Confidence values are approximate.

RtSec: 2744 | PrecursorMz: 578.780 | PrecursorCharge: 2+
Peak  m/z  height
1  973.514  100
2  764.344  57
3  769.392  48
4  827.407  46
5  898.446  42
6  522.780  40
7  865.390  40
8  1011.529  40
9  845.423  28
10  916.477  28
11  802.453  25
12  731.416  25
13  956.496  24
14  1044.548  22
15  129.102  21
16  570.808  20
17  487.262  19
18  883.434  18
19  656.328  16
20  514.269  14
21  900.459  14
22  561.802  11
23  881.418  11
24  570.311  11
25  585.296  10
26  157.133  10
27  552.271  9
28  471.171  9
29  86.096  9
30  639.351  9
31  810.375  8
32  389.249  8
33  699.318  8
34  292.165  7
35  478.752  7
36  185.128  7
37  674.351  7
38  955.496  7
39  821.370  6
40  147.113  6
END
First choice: YKTPDEEFK (prob. 0.90)
PTMs: none; Share of listed intensity explained: 17%; From protein: Collagen alpha-1(XII) chain (Col12a1, Q60847); Protein positions: 1600-1608; Protein's organism: Mus musculus; Neutral mass: 1155.545 Da; Order taken from the database: Y1-K2, P4-D5, E6-F8
Fragment annotation: 129.102 y1-H2O; 147.113 y1; 292.165 b2; 552.271 y4; 764.344 y6; 865.390 y7

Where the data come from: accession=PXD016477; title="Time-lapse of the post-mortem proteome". The sample under study is from Mus musculus. The sample: strain: CBB6F1; material: mandible (dentary); genotype: wild type; treatment: post-mortem at 21 °C; time: 24 h post-mortem. The peptides come from proteins digested with trypsin. The instrument in this experiment was Q Exactive.